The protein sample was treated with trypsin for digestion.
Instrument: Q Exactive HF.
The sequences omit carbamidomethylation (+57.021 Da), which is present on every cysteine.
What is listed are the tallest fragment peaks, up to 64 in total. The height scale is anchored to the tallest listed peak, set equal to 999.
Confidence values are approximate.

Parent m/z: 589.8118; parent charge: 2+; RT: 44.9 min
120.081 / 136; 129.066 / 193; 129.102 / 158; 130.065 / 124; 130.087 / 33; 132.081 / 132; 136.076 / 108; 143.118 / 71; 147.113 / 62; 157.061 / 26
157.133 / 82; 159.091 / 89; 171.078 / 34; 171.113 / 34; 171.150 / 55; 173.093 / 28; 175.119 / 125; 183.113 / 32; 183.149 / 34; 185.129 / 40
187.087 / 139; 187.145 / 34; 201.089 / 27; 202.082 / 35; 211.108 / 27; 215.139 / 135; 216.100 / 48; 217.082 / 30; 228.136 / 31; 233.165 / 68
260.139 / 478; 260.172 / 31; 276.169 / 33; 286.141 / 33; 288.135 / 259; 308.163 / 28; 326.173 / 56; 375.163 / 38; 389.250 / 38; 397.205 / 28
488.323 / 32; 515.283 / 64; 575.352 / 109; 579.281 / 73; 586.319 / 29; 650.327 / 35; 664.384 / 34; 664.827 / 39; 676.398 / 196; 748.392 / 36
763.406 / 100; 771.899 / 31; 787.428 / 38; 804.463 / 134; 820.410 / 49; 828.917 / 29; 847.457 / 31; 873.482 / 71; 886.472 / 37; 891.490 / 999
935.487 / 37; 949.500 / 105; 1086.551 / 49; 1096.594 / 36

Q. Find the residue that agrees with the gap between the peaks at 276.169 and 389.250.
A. A residue mass of 113.084, that of leucine or isoleucine (L/I), matches the observed gap of 113.081.

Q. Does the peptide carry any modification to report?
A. Nope.

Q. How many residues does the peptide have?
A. 10 amino acid residues.

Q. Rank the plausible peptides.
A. TWSQTSVLTR, almost certain, 99%

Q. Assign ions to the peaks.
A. 175.119: y1 +R, 276.169: y2 +T, 389.250: y3 +L, 488.323: y4 +V, 575.352: y5 +S, 676.398: y6 +T, 804.463: y7 +Q, 891.490: y8 +S, 288.135: b2 +TW, 375.163: b3 +S, 787.428: y7-NH3, 873.482: y8-H2O, 260.139: a2, 187.145: LT-CO internal, 215.139: LT internal, 216.100: SQ internal, 159.091: imm. W